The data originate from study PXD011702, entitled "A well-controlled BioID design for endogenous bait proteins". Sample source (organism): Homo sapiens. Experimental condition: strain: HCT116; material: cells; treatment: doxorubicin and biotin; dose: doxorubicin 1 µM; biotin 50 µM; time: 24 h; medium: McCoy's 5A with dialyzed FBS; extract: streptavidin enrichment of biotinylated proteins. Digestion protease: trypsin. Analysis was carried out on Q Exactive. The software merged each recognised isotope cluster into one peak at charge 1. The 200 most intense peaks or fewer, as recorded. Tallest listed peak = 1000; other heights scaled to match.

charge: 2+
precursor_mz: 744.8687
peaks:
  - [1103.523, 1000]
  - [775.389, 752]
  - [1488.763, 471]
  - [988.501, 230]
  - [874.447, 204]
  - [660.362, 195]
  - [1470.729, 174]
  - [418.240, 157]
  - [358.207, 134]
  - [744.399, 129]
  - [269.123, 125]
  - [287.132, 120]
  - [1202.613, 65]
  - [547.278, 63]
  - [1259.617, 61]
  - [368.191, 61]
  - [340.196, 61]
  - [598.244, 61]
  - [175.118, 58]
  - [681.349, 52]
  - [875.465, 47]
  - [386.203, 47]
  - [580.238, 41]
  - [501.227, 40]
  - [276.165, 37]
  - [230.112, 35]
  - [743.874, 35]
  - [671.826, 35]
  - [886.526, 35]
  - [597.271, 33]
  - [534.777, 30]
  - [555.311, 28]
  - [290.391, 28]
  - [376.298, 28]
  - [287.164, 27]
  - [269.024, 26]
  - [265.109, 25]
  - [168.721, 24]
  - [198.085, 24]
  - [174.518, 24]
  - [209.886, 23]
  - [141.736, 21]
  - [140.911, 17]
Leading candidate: AGTGVDNVDLEAATR [99%]
Calculated mass: 1487.7216 Da
Precursor mass error: +0.8 ppm
Explained intensity: 70%
Cleavages seen: 11 of 14
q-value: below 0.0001
Source protein: D-3-phosphoglycerate dehydrogenase (PHGDH, O43175)
Location: 76-90
Taxon: Homo sapiens
Order not fixed by the main ion series: A1-T3
Peak labels: y1 (175.118), b3 (230.112), b4-H2O (269.123), y2 (276.165), b4 (287.132), a5 (358.207), b5-H2O (368.191), b5 (386.203), y4 (418.240), b6 (501.227), y5 (547.278), b7-NH3 (598.244), y6 (660.362), y13-H2O 2+ (671.826), y7 (775.389), y8 (874.447), y9 (988.501), y10 (1103.523), y12 (1259.617)